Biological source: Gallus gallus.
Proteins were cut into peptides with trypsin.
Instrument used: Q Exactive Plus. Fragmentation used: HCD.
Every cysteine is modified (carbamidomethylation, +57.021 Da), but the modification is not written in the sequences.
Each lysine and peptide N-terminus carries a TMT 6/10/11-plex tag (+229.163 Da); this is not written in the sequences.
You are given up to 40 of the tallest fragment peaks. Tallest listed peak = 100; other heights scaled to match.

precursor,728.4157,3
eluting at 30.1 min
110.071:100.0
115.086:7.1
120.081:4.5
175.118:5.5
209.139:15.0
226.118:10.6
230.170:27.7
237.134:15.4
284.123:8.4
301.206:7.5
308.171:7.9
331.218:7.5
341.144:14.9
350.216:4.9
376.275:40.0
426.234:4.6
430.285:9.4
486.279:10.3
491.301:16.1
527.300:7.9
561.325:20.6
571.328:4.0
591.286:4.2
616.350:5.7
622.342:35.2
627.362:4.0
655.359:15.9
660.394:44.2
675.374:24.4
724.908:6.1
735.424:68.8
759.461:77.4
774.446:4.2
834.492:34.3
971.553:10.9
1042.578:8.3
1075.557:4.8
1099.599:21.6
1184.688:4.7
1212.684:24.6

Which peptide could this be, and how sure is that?
TVMVVPADGIHVIMDK (0.99)

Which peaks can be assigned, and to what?
110.071 is Imm-H | 209.139 is internal HV-CO | 230.170 is whole tag | 237.134 is internal HV | 284.123 is internal PAD | 308.171 is internal GIH | 331.218 is b1 | 341.144 is internal PADG | 350.216 is internal IHV | 376.275 is y1 | 430.285 is b2 | 486.279 is y6^2 | 491.301 is y2 | 561.325 is b3 | 571.328 is y8^2 | 591.286 is internal PADGIH | 622.342 is y3 | 655.359 is y10-H2O^2 | 660.394 is b4 | 675.374 is b11^2 | 724.908 is b12^2 | 735.424 is y4 | 759.461 is b5 | 834.492 is y5 | 971.553 is y6 | 1042.578 is b8 | 1099.599 is b9 | 1184.688 is a10 | 1212.684 is b10